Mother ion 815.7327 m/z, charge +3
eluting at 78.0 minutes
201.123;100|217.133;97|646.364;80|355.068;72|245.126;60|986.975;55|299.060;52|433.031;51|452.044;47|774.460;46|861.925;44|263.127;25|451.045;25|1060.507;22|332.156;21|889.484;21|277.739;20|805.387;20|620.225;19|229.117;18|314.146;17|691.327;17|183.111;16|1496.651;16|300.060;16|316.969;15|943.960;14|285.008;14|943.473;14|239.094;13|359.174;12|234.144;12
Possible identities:
1. EVPFSYLIDETMMDKPLNFR: 0.99
PTMs: none; Formula: C111H169N25O33S2; Monoisotopic mass: 2444.1756 Da; Error: +0.3 ppm; Intensity explained: 58%; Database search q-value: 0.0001; Stretches of unproven order: E1-V2, S5-Y6, I8-D9, E10-M13, P16-R20
Identified fragments: a2+ at 201.12, internal PF-CO at 217.13, b2+ at 229.12, internal PF at 245.13, internal PFS-H2O at 314.15, internal PFS at 332.16, y5+ at 646.36, y11++ at 691.33, y6+ at 774.46, y13++ at 805.39, y14++ at 861.93, y7+ at 889.48, y16++ at 986.98, y17++ at 1060.51

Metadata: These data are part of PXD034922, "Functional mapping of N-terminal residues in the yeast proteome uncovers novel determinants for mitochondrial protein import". Sample species: Saccharomyces cerevisiae. The sample: strain: BY4741; material: cells; genotype: ARD1-protein A tagged; treatment: bait Ard1p (NatA); extract: IgG affinity purification of translating ribosomes (sel-TRAP). Protein cleavage by trypsin. Which instrument and fragmentation? Q Exactive and HCD.